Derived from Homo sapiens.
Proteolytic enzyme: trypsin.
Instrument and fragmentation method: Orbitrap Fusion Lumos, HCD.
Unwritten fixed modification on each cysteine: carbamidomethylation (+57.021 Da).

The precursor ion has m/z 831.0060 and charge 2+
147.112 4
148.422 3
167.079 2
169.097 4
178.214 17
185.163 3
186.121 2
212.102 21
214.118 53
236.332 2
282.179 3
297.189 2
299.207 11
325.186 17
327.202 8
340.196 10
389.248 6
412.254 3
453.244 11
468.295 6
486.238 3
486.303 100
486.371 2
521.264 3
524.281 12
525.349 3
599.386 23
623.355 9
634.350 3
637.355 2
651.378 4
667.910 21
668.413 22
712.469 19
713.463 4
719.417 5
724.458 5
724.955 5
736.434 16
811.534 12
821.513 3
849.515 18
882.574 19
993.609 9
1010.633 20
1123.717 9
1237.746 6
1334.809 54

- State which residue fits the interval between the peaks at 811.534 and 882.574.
  The gap is 71.040, which matches alanine (A), residue mass 71.037.

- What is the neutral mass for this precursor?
  1659.997 Da, calculated as (m/z − 1.00728) × 2.

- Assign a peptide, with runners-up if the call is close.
  1. GGVLPNIQAVLLPK(gg)K | very high, 98%

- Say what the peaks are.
  y1+ 147.112, y2+ 389.248, y3+ 486.303, y4+ 599.386, y5+ 712.469, y6+ 811.534, y7+ 882.574, y8+ 1010.633, y9+ 1123.717, y10+ 1237.746, y11+ 1334.809, y11++ 667.910, y12++ 724.458, b3+ 214.118, b4+ 327.202, b7+ 651.378, y3-H2O+ 468.295, y8-NH3+ 993.609, b7-NH3+ 634.350, a3+ 186.121, a4+ 299.207, internal PN 212.102, internal LPN 325.186, internal PK(gg) 340.196, internal IQAV 412.254, internal PNIQ 453.244, internal PNIQA 524.281, y11++ M+1 668.413, y12++ M+1 724.955

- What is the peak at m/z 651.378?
  Ion: b7+. m/z: 651.378. Corresponds to the first 7 residues (GGVLPNI), charge 1+.

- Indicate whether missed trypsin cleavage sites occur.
  Zero missed sites.

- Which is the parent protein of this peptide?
  Histone H2A type 1-A (H2AC1, Q96QV6), residues 106 to 120; it is shared, with other genes numbering 12.